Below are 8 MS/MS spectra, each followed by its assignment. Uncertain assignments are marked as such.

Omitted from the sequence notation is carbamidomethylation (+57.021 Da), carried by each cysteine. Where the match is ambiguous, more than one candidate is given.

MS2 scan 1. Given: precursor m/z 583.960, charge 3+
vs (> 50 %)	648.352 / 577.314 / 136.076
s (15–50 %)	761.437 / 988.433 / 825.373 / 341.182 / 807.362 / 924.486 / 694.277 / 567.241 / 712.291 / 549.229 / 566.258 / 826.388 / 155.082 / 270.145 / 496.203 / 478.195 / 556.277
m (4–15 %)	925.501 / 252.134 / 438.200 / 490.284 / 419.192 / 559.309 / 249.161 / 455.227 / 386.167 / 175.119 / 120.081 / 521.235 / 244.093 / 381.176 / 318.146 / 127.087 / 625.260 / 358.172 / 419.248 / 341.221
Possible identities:
  EHTEQSLYLASALMR picked at isotope +1: 0.99
Mods: none; Stretches of unproven order: E1-Q5, L13-M14
Assigned peaks:
| m/z | ion |
|---|---|
| 175.12 | y1 |
| 419.25 | y3 |
| 490.28 | y4 |
| 577.31 | y5 |
| 648.35 | y6 |
| 761.44 | y7 |
| 924.49 | y8 |
| 625.26 | b5 |
| 712.29 | b6 |
| 825.37 | b7 |
| 988.43 | b8 |
| 559.31 | y5-H2O |
| 694.28 | b6-H2O |
| 807.36 | b7-H2O |
| 136.08 | imm(Y) |

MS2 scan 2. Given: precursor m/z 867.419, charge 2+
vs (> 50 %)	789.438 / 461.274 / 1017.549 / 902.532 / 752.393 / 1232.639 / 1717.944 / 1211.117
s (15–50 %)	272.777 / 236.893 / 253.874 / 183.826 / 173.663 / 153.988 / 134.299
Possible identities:
  TN[+0.9840]GNNNTDINTINSIK: 0.75
  TNGNN[+0.9840]NTDINTINSIK: 0.10
Source protein: Monocarboxylate transporter 14-like (LOC113493789, A0A7E5VH19); Position in protein: 17-32
Assigned peaks under the best match:
| m/z | ion |
|---|---|
| 461.27 | y4 |
| 789.44 | y7 |
| 902.53 | y8 |
| 1017.55 | y9 |
| 1232.64 | y11 |

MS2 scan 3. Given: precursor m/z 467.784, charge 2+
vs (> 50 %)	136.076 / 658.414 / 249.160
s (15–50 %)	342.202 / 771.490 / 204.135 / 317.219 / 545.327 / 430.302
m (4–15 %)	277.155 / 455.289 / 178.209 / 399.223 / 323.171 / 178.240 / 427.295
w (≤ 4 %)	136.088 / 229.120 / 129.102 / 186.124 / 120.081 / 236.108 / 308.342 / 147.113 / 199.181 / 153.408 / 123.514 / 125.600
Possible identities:
  YLLDLLGK: 0.99
Mods: none; Source protein: Hypoxia up-regulated protein 1 (LOC113508064, A0A7E5X2D5); Position in protein: 93-100; Stretches of unproven order: Y1-L2
Assigned peaks:
| m/z | ion |
|---|---|
| 147.11 | y1 |
| 204.14 | y2 |
| 317.22 | y3 |
| 430.30 | y4 |
| 545.33 | y5 |
| 658.41 | y6 |
| 277.16 | b2 |
| 129.10 | y1-H2O |
| 186.12 | y2-H2O |
| 249.16 | a2 |
| 229.12 | internal-LD |
| 342.20 | internal-LLD |
| 399.22 | internal-DLLG |
| 455.29 | internal-LLDL |
| 136.08 | imm(Y) |

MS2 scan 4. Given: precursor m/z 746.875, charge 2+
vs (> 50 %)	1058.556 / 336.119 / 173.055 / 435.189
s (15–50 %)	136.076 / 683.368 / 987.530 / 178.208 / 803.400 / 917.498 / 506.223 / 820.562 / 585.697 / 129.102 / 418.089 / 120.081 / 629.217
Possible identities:
  [+43.0058]-EYVAALYEHLNK: 0.40
Assigned peaks:
| m/z | ion |
|---|---|
| 803.40 | y6 |
| 987.53 | y8 |
| 1058.56 | y9 |
| 173.06 | b1 |
| 336.12 | b2 |
| 435.19 | b3 |
| 506.22 | b4 |
| 129.10 | y1-H2O |
| 136.08 | imm(Y) |

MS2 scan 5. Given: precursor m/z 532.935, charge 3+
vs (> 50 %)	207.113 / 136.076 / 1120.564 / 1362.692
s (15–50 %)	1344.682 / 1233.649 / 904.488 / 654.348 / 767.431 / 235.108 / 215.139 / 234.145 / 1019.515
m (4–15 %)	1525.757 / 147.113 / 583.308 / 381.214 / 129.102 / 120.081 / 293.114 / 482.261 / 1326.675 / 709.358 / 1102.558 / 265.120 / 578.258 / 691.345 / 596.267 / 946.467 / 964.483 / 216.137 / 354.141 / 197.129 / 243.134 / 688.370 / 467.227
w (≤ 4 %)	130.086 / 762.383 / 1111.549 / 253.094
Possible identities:
  AYEITDHLATTFSK: 0.99
Mods: none; Source protein: Importin-7 isoform X1 (LOC113508374, A0A7E5X1V3); Position in protein: 579-592; Specificity: one end was not made by the enzyme; Stretches of unproven order: none
Assigned peaks:
| m/z | ion |
|---|---|
| 147.11 | y1 |
| 234.15 | y2 |
| 381.21 | y3 |
| 482.26 | y4 |
| 583.31 | y5 |
| 654.35 | y6 |
| 767.43 | y7 |
| 904.49 | y8 |
| 1019.52 | y9 |
| 1120.56 | y10 |
| 1233.65 | y11 |
| 1362.69 | y12 |
| 1525.76 | y13 |
| 235.11 | b2 |
| 129.10 | y1-H2O |
| 130.09 | y1-NH3 |
| 216.14 | y2-H2O |
| 1102.56 | y10-H2O |
| 1344.68 | y12-H2O |
| 207.11 | a2 |
| 197.13 | internal-IT-H2O |
| 215.14 | internal-IT |
| 243.13 | internal-EI |
| 253.09 | internal-DH |
| 265.12 | internal-YE-CO |
| 293.11 | internal-YE |
| 354.14 | internal-TDH |
| 467.23 | internal-ITDH |
| 120.08 | imm(F) |
| 136.08 | imm(Y) |

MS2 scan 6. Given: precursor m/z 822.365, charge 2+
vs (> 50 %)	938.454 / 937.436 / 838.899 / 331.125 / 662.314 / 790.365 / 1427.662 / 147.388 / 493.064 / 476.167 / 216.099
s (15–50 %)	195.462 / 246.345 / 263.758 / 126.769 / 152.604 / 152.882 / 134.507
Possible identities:
  TNDCTLFQDQNTGK picked at isotope +2: 0.90
Mods: only the fixed ones; Source protein: DNA-directed RNA polymerase I subunit RPA49-like (LOC113491633, A0A7E5V891); Position in protein: 33-46; Stretches of unproven order: T1-N2, C4-L6, D9-K14
Assigned peaks:
| m/z | ion |
|---|---|
| 662.31 | y6 |
| 790.37 | y7 |
| 937.44 | y8 |
| 216.10 | b2 |
| 331.13 | b3 |

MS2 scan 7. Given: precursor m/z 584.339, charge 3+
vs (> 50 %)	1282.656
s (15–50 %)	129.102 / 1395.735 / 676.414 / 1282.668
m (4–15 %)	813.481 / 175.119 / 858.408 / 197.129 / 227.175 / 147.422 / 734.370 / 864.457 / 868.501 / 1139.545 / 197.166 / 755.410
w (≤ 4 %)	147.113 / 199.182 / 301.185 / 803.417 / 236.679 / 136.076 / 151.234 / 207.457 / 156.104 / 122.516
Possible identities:
  KLLLPENEHGAFLIR picked at isotope +1: 0.90
Mods: none; Stretches of unproven order: K1-L3, P5-E8, G10-I14
Assigned peaks:
| m/z | ion |
|---|---|
| 175.12 | y1 |
| 676.41 | y6 |
| 813.48 | y7 |
| 1282.66 | y11 |
| 1395.74 | y12 |
| 199.18 | internal-LL-CO |
| 227.18 | internal-LL |

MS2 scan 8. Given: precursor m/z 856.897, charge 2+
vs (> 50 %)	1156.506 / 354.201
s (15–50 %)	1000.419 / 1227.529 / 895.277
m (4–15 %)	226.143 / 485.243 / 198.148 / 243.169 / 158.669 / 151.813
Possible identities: not identified

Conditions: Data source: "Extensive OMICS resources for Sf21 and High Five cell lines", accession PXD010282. Species listed for the study: Spodoptera frugiperda and Trichoplusia ni. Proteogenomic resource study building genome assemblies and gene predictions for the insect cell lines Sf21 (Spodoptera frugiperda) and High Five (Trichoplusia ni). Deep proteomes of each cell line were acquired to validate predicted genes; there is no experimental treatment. Proteolysis was carried out with trypsin. Fragment m/z values are singly charged equivalents where a charge could be assigned, and as recorded otherwise.